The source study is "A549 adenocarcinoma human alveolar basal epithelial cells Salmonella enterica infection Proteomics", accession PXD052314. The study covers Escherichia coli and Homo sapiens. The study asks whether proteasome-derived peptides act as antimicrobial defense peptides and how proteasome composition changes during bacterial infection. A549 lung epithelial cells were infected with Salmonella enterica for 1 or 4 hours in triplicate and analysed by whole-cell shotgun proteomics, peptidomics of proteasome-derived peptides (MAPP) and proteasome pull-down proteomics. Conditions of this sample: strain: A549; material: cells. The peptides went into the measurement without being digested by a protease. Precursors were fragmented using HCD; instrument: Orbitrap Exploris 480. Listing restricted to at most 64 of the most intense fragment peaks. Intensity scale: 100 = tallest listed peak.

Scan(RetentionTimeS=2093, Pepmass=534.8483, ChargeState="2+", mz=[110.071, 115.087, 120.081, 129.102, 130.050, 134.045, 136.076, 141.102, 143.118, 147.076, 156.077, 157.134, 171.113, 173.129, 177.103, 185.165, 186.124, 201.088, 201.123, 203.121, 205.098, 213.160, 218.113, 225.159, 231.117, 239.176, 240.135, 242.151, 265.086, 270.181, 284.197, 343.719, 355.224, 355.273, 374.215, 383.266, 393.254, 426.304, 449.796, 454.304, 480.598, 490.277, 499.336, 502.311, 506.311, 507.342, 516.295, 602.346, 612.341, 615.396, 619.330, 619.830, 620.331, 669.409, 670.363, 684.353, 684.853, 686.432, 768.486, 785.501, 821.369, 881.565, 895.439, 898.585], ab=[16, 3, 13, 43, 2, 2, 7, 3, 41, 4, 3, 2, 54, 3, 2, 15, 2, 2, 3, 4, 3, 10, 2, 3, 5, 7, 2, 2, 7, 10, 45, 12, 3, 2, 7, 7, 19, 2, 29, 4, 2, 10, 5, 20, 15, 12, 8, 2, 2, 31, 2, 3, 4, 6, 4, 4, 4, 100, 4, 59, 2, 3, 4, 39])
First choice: AVLVALKRAQ
Conf.: 99%
Monoisotopic mass: 1067.6815 Da | Intensity explained: 68% | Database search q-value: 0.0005 | Residues the ladder does not order: A1-V2
Fragment matches:
| m/z | ion |
|---|---|
| 130.050 | y1-NH3+ |
| 143.118 | a2+ |
| 147.076 | y1+ |
| 171.113 | b2+ |
| 185.165 | internal VL-CO |
| 201.088 | y2-NH3+ |
| 213.160 | internal VL |
| 218.113 | y2+ |
| 284.197 | b3+ |
| 343.719 | y6++ |
| 355.273 | a4+ |
| 374.215 | y3+ |
| 383.266 | b4+ |
| 393.254 | y7++ |
| 449.796 | y8++ |
| 454.304 | b5+ |
| 502.311 | y4+ |
| 615.396 | y5+ |
| 669.409 | y6-NH3+ |
| 686.432 | y6+ |
| 785.501 | y7+ |
| 881.565 | y8-NH3+ |
| 898.585 | y8+ |